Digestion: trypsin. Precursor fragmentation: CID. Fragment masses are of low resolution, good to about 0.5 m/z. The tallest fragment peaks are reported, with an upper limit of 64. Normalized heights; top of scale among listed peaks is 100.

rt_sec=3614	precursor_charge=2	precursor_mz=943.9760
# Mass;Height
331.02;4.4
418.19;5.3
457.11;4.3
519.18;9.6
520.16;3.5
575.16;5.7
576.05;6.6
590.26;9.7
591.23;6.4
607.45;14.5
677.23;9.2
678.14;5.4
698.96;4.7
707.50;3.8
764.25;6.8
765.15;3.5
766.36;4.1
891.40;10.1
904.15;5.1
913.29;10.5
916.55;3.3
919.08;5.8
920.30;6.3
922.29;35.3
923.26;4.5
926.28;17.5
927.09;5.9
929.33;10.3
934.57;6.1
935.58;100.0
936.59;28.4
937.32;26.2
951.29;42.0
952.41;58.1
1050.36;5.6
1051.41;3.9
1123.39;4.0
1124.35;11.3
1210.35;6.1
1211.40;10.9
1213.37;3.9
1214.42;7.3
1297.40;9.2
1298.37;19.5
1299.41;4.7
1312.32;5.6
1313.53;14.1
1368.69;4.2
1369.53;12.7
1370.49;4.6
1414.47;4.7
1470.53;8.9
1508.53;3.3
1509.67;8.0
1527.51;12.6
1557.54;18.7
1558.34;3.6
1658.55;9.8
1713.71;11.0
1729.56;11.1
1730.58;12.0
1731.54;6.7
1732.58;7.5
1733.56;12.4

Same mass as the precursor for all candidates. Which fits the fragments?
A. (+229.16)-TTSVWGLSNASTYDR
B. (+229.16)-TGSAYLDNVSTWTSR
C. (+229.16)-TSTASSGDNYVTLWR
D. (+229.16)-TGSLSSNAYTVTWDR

(C)
b and y ions that find a matching peak: 5 for A, 4 for B, 16 for C and 3 for D.

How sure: high
Interpreted peaks: 331.02 -> b(1), 418.19 -> b(2), 457.11 -> y(3)-NH3, 519.18 -> b(3), 520.16 -> b(3)+i, 575.16 -> y(4), 590.26 -> b(4), 677.23 -> b(5), 678.14 -> b(5)+i, 764.25 -> b(6), 765.15 -> b(6)+i, 951.29 -> y(7), 1050.36 -> b(9), 1051.41 -> b(9)+i, 1123.39 -> y(9), 1210.35 -> y(10), 1213.37 -> b(10), 1297.40 -> y(11), 1368.69 -> y(12), 1508.53 -> b(13)-H2O, 1509.67 -> b(13)-NH3